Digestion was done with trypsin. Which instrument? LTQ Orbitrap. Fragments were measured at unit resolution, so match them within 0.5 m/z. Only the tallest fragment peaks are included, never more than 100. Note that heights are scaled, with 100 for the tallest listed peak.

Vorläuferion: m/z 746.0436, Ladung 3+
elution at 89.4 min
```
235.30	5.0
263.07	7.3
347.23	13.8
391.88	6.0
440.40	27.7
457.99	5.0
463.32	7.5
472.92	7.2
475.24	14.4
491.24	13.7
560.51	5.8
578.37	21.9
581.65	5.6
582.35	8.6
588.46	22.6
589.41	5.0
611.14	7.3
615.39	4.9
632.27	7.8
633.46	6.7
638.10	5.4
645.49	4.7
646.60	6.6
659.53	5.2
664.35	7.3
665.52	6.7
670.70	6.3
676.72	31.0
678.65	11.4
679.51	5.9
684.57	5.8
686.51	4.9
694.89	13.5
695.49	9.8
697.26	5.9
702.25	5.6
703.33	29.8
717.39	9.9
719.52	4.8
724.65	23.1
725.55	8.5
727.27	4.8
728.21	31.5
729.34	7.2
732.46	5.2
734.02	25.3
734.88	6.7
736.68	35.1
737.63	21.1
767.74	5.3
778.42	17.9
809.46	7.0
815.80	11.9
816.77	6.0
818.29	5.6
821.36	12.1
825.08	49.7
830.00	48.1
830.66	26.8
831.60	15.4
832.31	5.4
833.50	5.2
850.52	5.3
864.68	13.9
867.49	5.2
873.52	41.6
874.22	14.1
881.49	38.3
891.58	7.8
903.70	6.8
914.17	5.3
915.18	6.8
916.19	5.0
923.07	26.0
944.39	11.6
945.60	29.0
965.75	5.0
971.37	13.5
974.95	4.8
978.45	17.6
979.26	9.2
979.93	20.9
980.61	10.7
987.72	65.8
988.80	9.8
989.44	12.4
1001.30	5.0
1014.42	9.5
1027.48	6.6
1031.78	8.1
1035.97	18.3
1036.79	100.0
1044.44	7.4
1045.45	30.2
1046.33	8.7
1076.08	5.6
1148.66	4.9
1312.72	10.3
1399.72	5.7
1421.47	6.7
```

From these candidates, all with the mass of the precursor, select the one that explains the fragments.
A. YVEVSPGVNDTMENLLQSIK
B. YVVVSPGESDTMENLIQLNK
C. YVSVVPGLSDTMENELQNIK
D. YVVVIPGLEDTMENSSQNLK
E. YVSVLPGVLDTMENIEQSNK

A fits best. For the b and y ions, the match counts are 22 for A, 12 for B, 10 for C, 8 for D and 8 for E.

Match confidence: 0.99
Matched peaks:
y3	347.23
y4	475.24
y5	588.46
y8	944.39
y11++	646.60
y12++	703.33
y15++	830.00
y16++	873.52
y17++	923.07
y18++	987.72
b4	491.24
b5	578.37
b7	732.46
b15++	825.08
b16++	881.49
b18++	989.44
b19++	1045.45
y6-NH3	684.57
y16-H2O++	864.68
a2	235.30
y7 or b15-H2O++	815.80
b9 or b17++	945.60
b19-H2O++ or y19++	1036.79
y5 isotope	589.41